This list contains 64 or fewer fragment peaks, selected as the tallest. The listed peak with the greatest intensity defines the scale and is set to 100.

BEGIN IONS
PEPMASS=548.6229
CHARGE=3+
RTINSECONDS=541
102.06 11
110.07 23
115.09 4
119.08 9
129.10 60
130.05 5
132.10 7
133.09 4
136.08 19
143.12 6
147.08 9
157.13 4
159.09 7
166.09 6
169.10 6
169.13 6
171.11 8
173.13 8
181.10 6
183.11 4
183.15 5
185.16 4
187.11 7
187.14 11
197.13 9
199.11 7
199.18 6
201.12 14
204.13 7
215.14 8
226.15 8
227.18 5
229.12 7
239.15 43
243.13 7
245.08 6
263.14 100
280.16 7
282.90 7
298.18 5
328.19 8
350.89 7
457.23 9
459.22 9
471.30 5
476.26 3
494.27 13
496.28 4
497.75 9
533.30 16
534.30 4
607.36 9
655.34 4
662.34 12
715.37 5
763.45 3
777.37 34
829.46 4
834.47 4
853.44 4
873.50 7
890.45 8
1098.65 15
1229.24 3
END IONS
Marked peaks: 533.30: y5; 662.34: y6; 777.37: y7; 890.45: y8; 715.37: y13++; 328.19: b3; 457.23: b4; 655.34: b6; 102.06: y1-H2O; 187.11: a2
ID: VDLEPTVIDEVRTGT
Conf.: 0.99
Modified residues: none
Molecular formula: C70H118N18O27
Error: +3.3 ppm
Share of listed intensity explained: 16%
Neutral mass: 1642.847 Da
Residues whose order the peaks leave open: V1-D2, P5-T6, V11-T15

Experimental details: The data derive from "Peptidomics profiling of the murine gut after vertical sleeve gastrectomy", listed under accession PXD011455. Sample source (organism): Mus musculus. No protease was used to prepare these peptides. The instrument used was Q Exactive.